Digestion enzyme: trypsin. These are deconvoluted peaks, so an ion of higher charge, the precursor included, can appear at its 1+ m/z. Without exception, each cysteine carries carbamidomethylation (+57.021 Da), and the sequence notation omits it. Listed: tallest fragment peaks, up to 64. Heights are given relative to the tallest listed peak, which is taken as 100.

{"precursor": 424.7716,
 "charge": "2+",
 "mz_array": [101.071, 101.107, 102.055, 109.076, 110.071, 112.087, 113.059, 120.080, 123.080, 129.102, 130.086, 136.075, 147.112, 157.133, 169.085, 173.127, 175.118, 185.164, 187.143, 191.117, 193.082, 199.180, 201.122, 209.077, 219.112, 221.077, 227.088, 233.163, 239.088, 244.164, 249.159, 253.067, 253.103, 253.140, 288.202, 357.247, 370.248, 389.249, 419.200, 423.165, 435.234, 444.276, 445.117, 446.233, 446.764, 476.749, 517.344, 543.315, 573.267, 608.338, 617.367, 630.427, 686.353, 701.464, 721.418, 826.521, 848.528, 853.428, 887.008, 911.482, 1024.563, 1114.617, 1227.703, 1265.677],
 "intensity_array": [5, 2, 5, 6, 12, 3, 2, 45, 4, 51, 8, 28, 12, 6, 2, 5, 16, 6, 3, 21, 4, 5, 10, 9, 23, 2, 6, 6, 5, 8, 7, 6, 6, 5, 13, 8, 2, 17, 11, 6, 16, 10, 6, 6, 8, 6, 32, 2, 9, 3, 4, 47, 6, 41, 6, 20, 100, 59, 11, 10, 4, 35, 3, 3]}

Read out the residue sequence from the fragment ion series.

Precursor (2+) at m/z 424.7716: neutral mass 847.529 Da.

y series, read from the C-terminus, beginning at water plus a proton (19.018):
y1 175.118: +156.100 = R
y2 288.202: +113.084 = L/I
y3 389.249: +101.047 = T
y4 517.344: +128.095 = K
y5 630.427: +113.083 = L/I
y6 701.464: +71.037 = A
Mass difference, last y ion to MH+: 147.07 = F

Sequence matched: FALKTLR (theoretical mass 847.528 Da). The masses do not tell L from I, so that choice is not read from the ladders.

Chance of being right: 0.99
Peak labels:
- 101.107: immonium K
- 112.087: immonium R-NH3
- 120.080: immonium F
- 175.118: y1+
- 191.117: a2+
- 219.112: b2+
- 288.202: y2+
- 389.249: y3+
- 517.344: y4+
- 630.427: y5+
- 701.464: y6+
- 848.528: p+